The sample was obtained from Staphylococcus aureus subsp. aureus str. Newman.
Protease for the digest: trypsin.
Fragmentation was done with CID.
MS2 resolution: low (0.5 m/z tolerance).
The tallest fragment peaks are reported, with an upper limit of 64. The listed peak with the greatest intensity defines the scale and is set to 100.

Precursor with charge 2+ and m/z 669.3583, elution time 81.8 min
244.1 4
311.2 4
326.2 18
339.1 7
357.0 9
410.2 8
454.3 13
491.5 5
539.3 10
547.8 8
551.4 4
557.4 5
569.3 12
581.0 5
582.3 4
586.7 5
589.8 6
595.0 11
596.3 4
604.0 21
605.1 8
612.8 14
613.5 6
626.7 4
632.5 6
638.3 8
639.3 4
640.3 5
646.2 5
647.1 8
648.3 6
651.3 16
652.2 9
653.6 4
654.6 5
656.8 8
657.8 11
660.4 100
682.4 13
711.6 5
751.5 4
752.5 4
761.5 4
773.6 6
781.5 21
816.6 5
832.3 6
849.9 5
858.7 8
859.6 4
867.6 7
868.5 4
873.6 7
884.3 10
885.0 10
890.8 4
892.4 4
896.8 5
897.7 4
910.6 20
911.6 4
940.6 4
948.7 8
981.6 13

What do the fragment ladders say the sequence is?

Converting the precursor at m/z 669.3583 (2+) to neutral mass gives 1336.702 Da.

y series (read from the C-terminus; start 19.018, water plus a proton):
y2 326.2: +307.2 = a gap that may be C(+57.02) + F, or C(+57.02) + M(+15.99) (this step gives no order)
y3 454.3: +128.1 = K/Q
y4 569.3: +115.0 = D
y5 682.4: +113.1 = L/I
y6 781.5: +99.1 = V
y7 910.6: +129.1 = E
y8 981.6: +71.0 = A
Gap from the last y ion to MH+: 356.1 = an unassigned stretch

We read the b series from the N-terminus, starting from a proton (1.007):
b2 244.1: +243.1 = a gap that may be D + K/Q, or E + N, or G + W, or R + S (this step gives no order)
b? 557.4: +313.3 = an unassigned stretch
b? 884.3: +326.9 = an unassigned stretch
MH+ - H2O - last b ion: 435.4 = an unassigned stretch

Joining the ladders at b 244.1 and y 981.6: 113.0 = L/I

These singly charged ions give only part of the sequence: [gap 243.1]LAEVLD(K/Q)[gap 307.2]. I and L are not distinguished.

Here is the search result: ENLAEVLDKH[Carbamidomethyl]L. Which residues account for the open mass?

The gap of 243.1 is EN, calculated 243.086.
The gap of 307.2 is H[Carbamidomethyl]L, calculated 307.164.
Whole peptide: calculated 1336.699 Da, measured 1336.702.

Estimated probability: 85%
Other candidates: ENLAEVLDK[Carbamidomethyl]HL 5%
Matched peaks (top candidate):
mz,ion
244.1,b2
326.2,y2
339.1,b3-H2O
410.2,b4-H2O
454.3,y3
539.3,b5-H2O
547.8,y9 2+
551.4,y4-H2O
557.4,b5
569.3,y4
604.0,b10 2+
638.3,b6-H2O
660.4,precursor-H2O 2+
682.4,y5
781.5,y6
884.3,b8
892.4,y7-H2O
910.6,y7
911.6,y7 isotope
981.6,y8